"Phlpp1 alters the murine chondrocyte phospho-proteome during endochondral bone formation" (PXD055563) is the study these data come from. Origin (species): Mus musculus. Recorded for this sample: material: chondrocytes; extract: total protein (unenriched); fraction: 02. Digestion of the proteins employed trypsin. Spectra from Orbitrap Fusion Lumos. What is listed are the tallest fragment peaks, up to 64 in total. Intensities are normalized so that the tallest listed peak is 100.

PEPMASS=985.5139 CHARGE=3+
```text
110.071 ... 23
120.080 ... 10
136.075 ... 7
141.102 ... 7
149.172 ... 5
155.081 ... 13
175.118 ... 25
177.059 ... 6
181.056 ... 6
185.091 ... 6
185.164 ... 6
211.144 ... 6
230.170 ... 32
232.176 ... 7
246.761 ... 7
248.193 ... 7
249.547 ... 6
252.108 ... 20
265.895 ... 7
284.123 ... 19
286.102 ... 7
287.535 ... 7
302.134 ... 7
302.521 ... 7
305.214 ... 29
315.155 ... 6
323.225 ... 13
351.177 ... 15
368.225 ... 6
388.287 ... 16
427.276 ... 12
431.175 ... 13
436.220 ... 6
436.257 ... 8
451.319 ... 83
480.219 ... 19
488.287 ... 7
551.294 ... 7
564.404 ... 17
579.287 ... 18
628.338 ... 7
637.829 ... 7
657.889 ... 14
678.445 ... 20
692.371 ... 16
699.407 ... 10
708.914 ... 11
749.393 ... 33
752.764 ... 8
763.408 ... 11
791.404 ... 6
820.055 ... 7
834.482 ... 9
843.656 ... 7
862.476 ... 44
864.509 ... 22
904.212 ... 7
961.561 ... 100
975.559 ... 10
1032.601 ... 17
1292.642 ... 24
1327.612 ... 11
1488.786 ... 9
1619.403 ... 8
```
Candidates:
#1 HNVEVLGILSDDVETDSVAPGENLK[TMTpro] | secure
Error: -0.2 ppm | Source protein: Eukaryotic peptide chain release factor GTP-binding subunit ERF3A (Gspt1, Q8R050) | Location: 476-500 | Order not fixed by the main ion series: H1-N2, S10-D12, V13-V18, G21-E22
Labelled peaks:
```text
110.071 ... 23 <H immonium>
120.080 ... 10 <none>
136.075 ... 7 <none>
141.102 ... 7 <none>
149.172 ... 5 <none>
155.081 ... 13 <int PG>
175.118 ... 25 <none>
177.059 ... 6 <none>
181.056 ... 6 <none>
185.091 ... 6 <none>
185.164 ... 6 <none>
211.144 ... 6 <none>
230.170 ... 32 <none>
232.176 ... 7 <none>
246.761 ... 7 <none>
248.193 ... 7 <none>
249.547 ... 6 <none>
252.108 ... 20 <b2>
265.895 ... 7 <none>
284.123 ... 19 <int PGE>
286.102 ... 7 <none>
287.535 ... 7 <none>
302.134 ... 7 <int DSV>
302.521 ... 7 <none>
305.214 ... 29 <intact tag>
315.155 ... 6 <none>
323.225 ... 13 <none>
351.177 ... 15 <b3>
368.225 ... 6 <none>
388.287 ... 16 <none>
427.276 ... 12 <none>
431.175 ... 13 <int LSDD>
436.220 ... 6 <none>
436.257 ... 8 <none>
451.319 ... 83 <y1>
480.219 ... 19 <b4>
488.287 ... 7 <b9 2+>
551.294 ... 7 <a5>
564.404 ... 17 <y2>
579.287 ... 18 <b5>
628.338 ... 7 <none>
637.829 ... 7 <none>
657.889 ... 14 <none>
678.445 ... 20 <y3>
692.371 ... 16 <b6>
699.407 ... 10 <none>
708.914 ... 11 <none>
749.393 ... 33 <b7>
752.764 ... 8 <none>
763.408 ... 11 <none>
791.404 ... 6 <none>
820.055 ... 7 <none>
834.482 ... 9 <a8>
843.656 ... 7 <none>
862.476 ... 44 <b8>
864.509 ... 22 <y5>
904.212 ... 7 <none>
961.561 ... 100 <y6>
975.559 ... 10 <b9>
1032.601 ... 17 <y7>
1292.642 ... 24 <b12>
1327.612 ... 11 <none>
1488.786 ... 9 <none>
1619.403 ... 8 <none>
```